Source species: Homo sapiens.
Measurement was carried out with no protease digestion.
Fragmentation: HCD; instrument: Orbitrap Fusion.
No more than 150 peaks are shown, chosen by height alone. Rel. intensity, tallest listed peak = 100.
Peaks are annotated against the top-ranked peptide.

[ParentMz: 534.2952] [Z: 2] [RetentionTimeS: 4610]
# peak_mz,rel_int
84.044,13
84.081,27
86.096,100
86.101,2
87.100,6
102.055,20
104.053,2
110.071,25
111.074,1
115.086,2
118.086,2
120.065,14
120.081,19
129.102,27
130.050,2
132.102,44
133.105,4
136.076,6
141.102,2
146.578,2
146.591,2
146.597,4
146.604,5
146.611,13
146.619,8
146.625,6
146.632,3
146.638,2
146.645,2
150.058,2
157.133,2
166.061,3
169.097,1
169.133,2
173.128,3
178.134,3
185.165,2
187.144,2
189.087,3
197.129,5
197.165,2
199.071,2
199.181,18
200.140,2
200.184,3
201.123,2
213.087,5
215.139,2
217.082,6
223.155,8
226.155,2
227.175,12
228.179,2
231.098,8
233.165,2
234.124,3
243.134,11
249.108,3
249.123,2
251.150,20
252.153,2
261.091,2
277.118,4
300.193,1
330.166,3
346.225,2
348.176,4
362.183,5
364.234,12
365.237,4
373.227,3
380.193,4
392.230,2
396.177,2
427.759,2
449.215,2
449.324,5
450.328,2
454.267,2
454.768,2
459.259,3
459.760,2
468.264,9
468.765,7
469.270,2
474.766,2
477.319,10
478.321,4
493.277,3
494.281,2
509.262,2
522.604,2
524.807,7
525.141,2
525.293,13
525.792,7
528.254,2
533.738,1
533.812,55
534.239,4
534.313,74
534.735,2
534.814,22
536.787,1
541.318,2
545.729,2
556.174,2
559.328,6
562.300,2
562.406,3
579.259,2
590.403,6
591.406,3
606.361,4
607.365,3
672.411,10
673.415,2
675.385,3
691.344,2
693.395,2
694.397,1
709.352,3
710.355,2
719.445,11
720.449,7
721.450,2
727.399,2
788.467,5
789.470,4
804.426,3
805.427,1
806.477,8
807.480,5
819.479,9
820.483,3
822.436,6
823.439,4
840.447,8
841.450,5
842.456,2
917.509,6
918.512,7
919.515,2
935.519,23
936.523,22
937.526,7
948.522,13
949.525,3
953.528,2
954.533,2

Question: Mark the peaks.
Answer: 120.065: y1, 249.108: y2, 396.177: y3, 509.262: y4, 373.227: b3, 559.328: b5, 672.411: b6, 819.479: b7, 948.522: b8, 474.766: b8++, 102.055: y1-H2O, 231.098: y2-H2O, 541.318: b5-H2O, 525.293: prec-H2O++, 300.193: int ISV, 84.044: immonium E-H2O, 84.081: immonium K-NH3, 86.096: immonium L/I, 104.053: immonium M, 120.081: immonium F, 87.100: immonium L/I 13C, 525.792: prec-H2O++ 13C, 673.415: b6 13C, 820.483: b7 13C, 949.525: b8 13C

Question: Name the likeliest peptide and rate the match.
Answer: KMISVLFET
Match confidence: very high, 98%
Next best: none close

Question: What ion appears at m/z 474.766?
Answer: Assignment for m/z 474.766: b8++, i.e. the first 8 residues (KMISVLFE), charge 2+.